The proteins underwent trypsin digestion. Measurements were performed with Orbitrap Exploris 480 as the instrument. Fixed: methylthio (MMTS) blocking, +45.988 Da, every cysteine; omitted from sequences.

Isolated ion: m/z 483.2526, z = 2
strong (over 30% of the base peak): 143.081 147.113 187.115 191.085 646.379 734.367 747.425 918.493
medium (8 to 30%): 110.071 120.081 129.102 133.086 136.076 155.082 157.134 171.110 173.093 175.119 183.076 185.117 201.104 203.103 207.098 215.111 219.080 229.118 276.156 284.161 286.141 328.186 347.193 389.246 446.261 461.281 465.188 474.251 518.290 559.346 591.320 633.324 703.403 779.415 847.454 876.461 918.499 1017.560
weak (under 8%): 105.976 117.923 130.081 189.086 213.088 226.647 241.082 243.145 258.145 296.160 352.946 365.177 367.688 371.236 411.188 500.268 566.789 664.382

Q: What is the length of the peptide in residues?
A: Its length is 9 residues.

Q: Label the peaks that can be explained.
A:
mz,ion
147.113,y1
276.156,y2
347.193,y3
446.261,y4
559.346,y5
646.379,y6
747.425,y7
219.080,b2
129.102,y1-H2O
258.145,y2-H2O
191.085,a2
474.251,p-H2O²⁺

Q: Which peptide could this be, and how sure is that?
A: SMTSLVAEK [99%]

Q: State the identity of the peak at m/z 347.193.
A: At m/z 347.193: y3, corresponding to the last 3 residues (AEK), charge 1+.

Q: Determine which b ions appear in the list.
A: b2.

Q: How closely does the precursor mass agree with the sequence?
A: That is an error of +0.7 ppm, since the calculated m/z is 483.2522.

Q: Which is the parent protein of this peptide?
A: Lectin-like protein At3g16530 (At3g16530, Q9LK72), residues 167 to 175 (not unique: other genes encoding it, 5).